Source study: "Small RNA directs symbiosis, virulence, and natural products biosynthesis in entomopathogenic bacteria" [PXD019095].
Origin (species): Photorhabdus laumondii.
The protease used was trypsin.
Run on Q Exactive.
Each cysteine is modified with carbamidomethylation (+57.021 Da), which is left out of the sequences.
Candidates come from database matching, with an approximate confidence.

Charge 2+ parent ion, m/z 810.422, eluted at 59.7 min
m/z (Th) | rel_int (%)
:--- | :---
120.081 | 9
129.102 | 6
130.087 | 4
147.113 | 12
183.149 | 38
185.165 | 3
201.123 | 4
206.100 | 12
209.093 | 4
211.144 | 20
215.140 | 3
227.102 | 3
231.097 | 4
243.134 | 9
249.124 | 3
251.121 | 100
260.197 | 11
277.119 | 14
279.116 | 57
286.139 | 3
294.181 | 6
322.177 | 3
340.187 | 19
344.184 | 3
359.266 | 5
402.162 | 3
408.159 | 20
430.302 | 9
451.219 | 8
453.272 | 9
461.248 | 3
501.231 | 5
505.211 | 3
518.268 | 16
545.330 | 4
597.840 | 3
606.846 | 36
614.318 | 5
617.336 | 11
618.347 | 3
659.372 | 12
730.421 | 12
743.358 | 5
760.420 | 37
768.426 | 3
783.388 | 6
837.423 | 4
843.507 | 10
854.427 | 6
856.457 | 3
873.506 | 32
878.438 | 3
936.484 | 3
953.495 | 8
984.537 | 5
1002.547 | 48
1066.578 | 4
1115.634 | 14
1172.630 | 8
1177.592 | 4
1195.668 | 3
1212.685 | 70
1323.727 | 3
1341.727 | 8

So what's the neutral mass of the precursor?
The neutral mass is 1618.829 Da, from (m/z − 1.00728) × 2.

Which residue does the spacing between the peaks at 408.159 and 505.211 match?
gap=97.052; residue=proline (P); residue mass=97.053

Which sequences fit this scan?
  MFEPIELTNDAVIK - 99%

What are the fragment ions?
imm F: 120.081
y1-H2O: 129.102
y1-NH3: 130.087
y1: 147.113
int(PI-CO): 183.149
int(EP-H2O): 209.093
int(PI): 211.144
int(LT): 215.140
int(EP): 227.102
int(IE): 243.134
int(FE-CO): 249.124
a2: 251.121
y2: 260.197
int(FE): 277.119
b2: 279.116
int(DAV): 286.139
int(EPI-H2O): 322.177
int(EPI): 340.187
int(ELT): 344.184
y3: 359.266
int(TNDA): 402.162
b3: 408.159
y4: 430.302
int(PIEL): 453.272
b4: 505.211
y5: 545.330
y11-H2O++: 597.840
y11++: 606.846
y6: 659.372
y7: 760.420
y8: 873.506
y9-H2O: 984.537
y9: 1002.547
y10: 1115.634
y11-NH3: 1195.668
y11: 1212.685
y12-H2O: 1323.727
y12: 1341.727